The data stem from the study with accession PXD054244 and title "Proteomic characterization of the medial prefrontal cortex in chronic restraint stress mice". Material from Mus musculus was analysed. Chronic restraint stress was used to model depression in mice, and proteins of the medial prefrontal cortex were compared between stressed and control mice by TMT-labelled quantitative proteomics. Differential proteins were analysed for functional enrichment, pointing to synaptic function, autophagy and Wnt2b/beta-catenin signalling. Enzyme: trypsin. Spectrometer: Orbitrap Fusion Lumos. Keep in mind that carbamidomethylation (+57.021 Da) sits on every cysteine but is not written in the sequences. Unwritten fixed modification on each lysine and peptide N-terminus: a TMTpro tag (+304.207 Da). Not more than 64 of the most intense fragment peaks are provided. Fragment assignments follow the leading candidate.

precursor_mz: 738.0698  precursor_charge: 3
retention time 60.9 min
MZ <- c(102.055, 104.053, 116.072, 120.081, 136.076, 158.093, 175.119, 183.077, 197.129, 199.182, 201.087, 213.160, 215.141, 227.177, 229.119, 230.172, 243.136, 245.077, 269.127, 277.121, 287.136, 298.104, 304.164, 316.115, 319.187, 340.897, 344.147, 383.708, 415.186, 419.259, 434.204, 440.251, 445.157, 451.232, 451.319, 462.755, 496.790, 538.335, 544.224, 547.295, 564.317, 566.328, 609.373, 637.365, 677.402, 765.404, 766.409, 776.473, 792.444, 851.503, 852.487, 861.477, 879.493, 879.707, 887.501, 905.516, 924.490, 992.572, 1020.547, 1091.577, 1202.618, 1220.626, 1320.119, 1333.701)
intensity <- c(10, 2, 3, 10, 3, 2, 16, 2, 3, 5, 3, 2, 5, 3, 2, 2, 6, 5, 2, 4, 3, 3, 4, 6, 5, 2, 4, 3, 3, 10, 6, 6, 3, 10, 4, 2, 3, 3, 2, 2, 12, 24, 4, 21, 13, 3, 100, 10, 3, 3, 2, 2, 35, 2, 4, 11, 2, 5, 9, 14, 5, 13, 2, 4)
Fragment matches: [(175.12, "y1"), (304.16, "y2"), (451.23, "y3"), (564.32, "y4"), (677.40, "y5"), (776.47, "y6"), (905.52, "y7"), (1020.55, "y8"), (1091.58, "y9"), (1220.63, "y10"), (1333.70, "y11"), (419.26, "b1"), (566.33, "b2"), (637.37, "b3"), (766.41, "b4"), (879.49, "b5"), (992.57, "b6"), (158.09, "y1-NH3"), (287.14, "y2-NH3"), (434.20, "y3-NH3"), (547.30, "y4-NH3"), (887.50, "y7-H2O"), (1202.62, "y10-H2O"), (861.48, "b5-H2O"), (538.34, "a2"), (609.37, "a3"), (851.50, "a5"), (183.08, "AE-H2O internal"), (199.18, "II-CO internal"), (201.09, "AE internal"), (213.16, "VL internal"), (215.14, "EI-CO internal"), (227.18, "II internal"), (229.12, "EV internal"), (243.14, "EI internal"), (245.08, "DE internal"), (277.12, "FE internal"), (298.10, "EAD-H2O internal"), (316.12, "EAD internal"), (344.15, "DEV internal"), (415.19, "ADEV internal"), (445.16, "EADE internal"), (102.06, "E immonium"), (120.08, "F immonium")]
Assignment: NFAEIIEADEVLLFER (99%)
Modified residues: only the fixed ones | Theoretical neutral mass: 2211.1748 Da | Matched intensity: 88% | Protein match: Ras-related GTP-binding protein B (Rragb, Q6NTA4) | Location: 254-269 | Protein's organism: Mus musculus